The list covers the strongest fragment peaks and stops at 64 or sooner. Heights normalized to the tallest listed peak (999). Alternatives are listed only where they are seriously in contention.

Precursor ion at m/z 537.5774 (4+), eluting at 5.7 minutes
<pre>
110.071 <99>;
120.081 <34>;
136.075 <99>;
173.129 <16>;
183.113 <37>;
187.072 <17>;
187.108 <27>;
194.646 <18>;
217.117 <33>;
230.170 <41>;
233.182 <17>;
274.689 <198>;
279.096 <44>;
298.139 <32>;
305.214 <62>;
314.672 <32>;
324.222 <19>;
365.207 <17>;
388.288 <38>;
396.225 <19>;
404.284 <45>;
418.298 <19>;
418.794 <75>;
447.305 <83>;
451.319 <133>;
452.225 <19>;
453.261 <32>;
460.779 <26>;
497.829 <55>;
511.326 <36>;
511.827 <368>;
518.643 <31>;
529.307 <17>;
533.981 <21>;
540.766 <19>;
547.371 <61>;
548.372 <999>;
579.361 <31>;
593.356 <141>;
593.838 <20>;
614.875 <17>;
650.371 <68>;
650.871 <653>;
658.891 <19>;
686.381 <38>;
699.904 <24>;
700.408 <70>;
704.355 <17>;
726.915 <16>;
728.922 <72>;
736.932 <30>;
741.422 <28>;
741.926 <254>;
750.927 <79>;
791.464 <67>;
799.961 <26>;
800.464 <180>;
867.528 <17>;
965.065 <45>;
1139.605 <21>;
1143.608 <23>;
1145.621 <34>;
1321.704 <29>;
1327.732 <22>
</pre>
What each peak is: 451.319 -> y1, 548.372 -> y2, 274.689 -> y2 2+, 324.222 -> y3 2+, 404.284 -> b1, 418.794 -> b2 2+, 447.305 -> b3 2+, 511.827 -> b4 2+, 593.356 -> b5 2+, 650.871 -> b6 2+, 700.408 -> b7 2+, 750.927 -> b8 2+, 800.464 -> b9 2+, 741.926 -> b8-H2O 2+, 791.464 -> b9-H2O 2+, 187.072 -> GE internal, 279.096 -> YD internal, 136.075 -> imm Y, 305.214 -> tag ion
Shortlist:
1. [TMTpro]-VK[TMTpro]GEYDVTVPK[TMTpro] - confident, 99%
Modified residues: a TMTpro tag on the N-terminus, a TMTpro tag on K2 and a TMTpro tag on K11; Mass error: -0.7 ppm; Intensity explained: 72%; Taxon: Homo sapiens; Observed mass: 2146.280 Da; Residues the ladder does not order: none

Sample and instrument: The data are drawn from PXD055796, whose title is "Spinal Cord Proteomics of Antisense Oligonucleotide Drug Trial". Species: Homo sapiens. Experimental condition: run type: fraction series; material: spinal cord tissue; extract: high-pH reversed-phase peptide fraction; fraction: 06. The enzyme used for digestion was trypsin. Precursors were fragmented using HCD; instrument: Orbitrap Astral.